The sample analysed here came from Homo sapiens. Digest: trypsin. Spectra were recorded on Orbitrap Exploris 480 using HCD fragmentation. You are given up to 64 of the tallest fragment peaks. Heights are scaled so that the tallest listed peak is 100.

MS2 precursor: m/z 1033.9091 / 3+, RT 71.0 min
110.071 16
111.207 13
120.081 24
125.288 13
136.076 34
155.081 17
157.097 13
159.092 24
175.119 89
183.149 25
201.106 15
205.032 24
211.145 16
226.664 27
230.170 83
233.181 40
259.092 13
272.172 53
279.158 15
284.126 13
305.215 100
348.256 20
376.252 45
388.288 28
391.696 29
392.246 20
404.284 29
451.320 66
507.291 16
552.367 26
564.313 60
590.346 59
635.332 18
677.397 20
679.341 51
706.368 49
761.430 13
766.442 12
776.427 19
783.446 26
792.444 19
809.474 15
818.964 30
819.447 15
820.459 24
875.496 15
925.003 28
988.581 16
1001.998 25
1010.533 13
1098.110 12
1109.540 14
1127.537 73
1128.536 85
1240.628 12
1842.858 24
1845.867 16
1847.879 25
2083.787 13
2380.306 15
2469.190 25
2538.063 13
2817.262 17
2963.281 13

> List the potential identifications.
(+304.21)-GLDWVK(+304.21)EEAPDILCLQETK(+304.21) 0.99

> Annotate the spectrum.
imm W 159.092, whole tag 305.215, y1 451.320, y2 552.367, b3 590.346, b4 776.427, b8++ 783.446, y4-NH3 792.444, y4 809.474, b9++ 818.964, b5 875.496, b11++ 925.003

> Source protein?
DNA repair nuclease/redox regulator APEX1 (APEX1, P27695), residues 80 to 98.

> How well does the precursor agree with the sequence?
Error in ppm: -2.9 (calculated m/z 1033.9121).

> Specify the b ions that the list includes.
b3, b4, b5, b8, b9 and b11.